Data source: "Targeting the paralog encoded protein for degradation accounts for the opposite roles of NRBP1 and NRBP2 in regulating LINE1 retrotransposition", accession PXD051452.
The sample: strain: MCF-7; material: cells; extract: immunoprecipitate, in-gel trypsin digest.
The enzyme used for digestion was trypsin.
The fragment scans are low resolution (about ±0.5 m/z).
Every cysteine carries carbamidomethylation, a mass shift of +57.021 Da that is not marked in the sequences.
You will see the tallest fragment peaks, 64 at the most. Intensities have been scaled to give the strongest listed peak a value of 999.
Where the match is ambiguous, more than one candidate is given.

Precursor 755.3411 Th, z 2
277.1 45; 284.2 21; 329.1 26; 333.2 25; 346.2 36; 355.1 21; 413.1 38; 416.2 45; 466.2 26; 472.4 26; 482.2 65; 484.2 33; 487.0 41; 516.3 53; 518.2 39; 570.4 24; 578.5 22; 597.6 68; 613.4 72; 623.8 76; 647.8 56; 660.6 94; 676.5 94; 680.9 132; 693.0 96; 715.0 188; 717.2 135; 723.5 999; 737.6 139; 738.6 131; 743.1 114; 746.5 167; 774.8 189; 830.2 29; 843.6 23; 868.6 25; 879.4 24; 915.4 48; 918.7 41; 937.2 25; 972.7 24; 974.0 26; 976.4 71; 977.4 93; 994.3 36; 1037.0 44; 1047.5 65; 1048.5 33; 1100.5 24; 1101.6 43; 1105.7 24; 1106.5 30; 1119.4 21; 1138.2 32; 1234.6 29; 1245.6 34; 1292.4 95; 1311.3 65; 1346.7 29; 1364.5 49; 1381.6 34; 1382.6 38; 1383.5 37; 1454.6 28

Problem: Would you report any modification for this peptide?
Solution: Yes, the peptide has oxidation on M2.

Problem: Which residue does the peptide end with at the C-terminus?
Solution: Lysine (K)

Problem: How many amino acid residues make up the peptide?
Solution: Peptide length = 13 residues.

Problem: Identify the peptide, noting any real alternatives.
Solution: KM[+15.9949]EESDEEAVQAK 99%

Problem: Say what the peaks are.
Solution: {"746.5": "prec-H2O^2+", "1292.4": "b11", "977.4": "b8-NH3", "1047.5": "b9-H2O", "1364.5": "y12-NH3", "346.2": "y3", "994.3": "b8", "1381.6": "y12", "1234.6": "y11", "329.1": "y3-NH3"}

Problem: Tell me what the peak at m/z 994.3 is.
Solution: Identity of m/z 994.3: b8 - the first 8 residues (KMEESDEE), charge 1+.

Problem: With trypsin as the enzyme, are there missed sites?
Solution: The missed-cleavage count is 1, with no cut after K1.